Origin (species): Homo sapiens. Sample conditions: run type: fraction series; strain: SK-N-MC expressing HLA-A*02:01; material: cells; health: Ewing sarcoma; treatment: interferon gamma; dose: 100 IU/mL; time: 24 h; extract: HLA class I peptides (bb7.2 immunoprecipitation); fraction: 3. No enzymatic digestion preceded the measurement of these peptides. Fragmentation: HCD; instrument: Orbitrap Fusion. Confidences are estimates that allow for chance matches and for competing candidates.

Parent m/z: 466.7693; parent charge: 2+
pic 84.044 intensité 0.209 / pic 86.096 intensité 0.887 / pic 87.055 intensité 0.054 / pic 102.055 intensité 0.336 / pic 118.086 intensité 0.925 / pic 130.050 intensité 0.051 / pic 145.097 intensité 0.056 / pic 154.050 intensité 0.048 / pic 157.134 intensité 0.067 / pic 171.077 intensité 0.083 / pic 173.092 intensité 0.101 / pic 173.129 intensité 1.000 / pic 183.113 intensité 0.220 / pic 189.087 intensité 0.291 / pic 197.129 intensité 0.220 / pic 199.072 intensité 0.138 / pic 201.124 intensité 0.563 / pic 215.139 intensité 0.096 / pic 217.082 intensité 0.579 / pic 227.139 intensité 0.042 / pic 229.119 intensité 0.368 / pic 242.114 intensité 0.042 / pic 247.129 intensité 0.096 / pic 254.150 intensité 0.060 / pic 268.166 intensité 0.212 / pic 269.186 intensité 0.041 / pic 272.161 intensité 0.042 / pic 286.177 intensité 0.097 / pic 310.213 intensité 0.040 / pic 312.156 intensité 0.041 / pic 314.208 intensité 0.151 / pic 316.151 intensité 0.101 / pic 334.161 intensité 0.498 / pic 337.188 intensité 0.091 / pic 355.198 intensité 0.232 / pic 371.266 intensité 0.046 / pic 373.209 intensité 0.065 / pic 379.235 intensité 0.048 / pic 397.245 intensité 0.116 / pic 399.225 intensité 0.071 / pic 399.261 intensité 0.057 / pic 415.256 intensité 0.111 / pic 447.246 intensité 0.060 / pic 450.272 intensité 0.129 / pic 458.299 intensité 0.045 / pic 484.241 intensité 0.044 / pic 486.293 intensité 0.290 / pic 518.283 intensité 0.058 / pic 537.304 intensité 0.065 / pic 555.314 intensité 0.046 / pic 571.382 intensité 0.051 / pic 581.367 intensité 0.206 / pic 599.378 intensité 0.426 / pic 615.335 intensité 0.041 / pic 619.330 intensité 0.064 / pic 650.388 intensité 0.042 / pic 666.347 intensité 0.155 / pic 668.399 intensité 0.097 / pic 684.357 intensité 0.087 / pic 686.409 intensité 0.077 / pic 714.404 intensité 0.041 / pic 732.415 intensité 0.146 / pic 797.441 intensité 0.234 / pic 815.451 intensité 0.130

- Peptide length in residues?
  9 residues.

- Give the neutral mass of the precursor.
  That works out to 931.524 Da: (m/z − 1.00728) × 2.

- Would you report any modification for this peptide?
  Nope.

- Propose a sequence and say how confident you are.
  - SLLTAISEV	99%

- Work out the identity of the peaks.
  118.086  y(1)
247.129  y(2)
334.161  y(3)
447.246  y(4)
518.283  y(5)
619.330  y(6)
732.415  y(7)
201.124  b(2)
314.208  b(3)
415.256  b(4)
486.293  b(5)
599.378  b(6)
686.409  b(7)
815.451  b(8)
229.119  y(2)-H2O
316.151  y(3)-H2O
714.404  y(7)-H2O
183.113  b(2)-H2O
397.245  b(4)-H2O
581.367  b(6)-H2O
668.399  b(7)-H2O
797.441  b(8)-H2O
173.129  a(2)
458.299  a(5)
571.382  a(6)
145.097  int(TA-CO)
173.092  int(TA)
189.087  int(SE-CO)
197.129  int(LT-H2O)
199.072  int(SE-H2O)
215.139  int(LT)
217.082  int(SE)
254.150  int(AIS-H2O)
268.166  int(LTA-H2O)
272.161  int(AIS)
286.177  int(LTA)
373.209  int(TAIS)
399.261  int(LLTA)
84.044  Imm-E-H2O
86.096  Imm-L/I
102.055  Imm-E

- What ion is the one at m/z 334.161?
  The peak at m/z 334.161 is assigned to y(3), which represents the last 3 residues (SEV), charge 1+.

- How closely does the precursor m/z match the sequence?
  Using the theoretical m/z of 466.7686, one obtains an error of +1.5 ppm.